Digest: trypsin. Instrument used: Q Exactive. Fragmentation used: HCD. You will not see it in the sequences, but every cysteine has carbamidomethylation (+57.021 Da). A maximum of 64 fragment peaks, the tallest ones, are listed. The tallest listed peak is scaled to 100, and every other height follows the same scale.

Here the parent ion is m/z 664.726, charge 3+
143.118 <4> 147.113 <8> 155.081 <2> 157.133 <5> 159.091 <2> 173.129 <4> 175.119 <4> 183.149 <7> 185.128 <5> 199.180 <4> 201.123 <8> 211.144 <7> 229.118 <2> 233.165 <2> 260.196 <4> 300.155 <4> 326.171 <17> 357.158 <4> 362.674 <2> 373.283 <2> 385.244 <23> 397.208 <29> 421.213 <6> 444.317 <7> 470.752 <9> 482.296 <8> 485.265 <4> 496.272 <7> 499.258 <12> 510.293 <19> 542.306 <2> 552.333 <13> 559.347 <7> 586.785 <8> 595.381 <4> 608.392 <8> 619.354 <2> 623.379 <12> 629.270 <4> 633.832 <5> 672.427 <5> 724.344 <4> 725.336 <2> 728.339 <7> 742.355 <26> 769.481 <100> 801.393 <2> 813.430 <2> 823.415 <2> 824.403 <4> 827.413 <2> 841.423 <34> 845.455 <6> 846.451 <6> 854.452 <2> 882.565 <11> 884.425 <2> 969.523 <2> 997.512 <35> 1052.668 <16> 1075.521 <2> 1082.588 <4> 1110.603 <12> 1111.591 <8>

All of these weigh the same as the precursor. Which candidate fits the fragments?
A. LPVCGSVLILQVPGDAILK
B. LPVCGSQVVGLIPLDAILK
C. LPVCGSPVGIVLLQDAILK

Choose B, LPVCGSQVVGLIPLDAILK. Number of matched b and y ions: 6 for A, 15 for B and 6 for C.

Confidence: very high
Fragment assignments: {"147.11": "y1", "260.20": "y2", "373.28": "y3", "444.32": "y4", "559.35": "y5", "672.43": "y6", "769.48": "y7", "385.24": "y7^2", "882.57": "y8", "1052.67": "y10", "211.14": "b2", "742.36": "b7", "841.42": "b8", "997.51": "b10", "1110.60": "b11", "724.34": "b7-18", "823.42": "b8-18", "824.40": "b8-17", "183.15": "a2", "813.43": "a8", "969.52": "a10", "157.13": "internal-AI-28", "185.13": "internal-AI", "201.12": "internal-LD-28", "229.12": "internal-LD", "300.16": "internal-LDA", "326.17": "internal-PLD", "357.16": "internal-PVC", "397.21": "internal-PLDA", "510.29": "internal-PLDAI", "623.38": "internal-PLDAIL", "629.27": "internal-PVCGSQ"}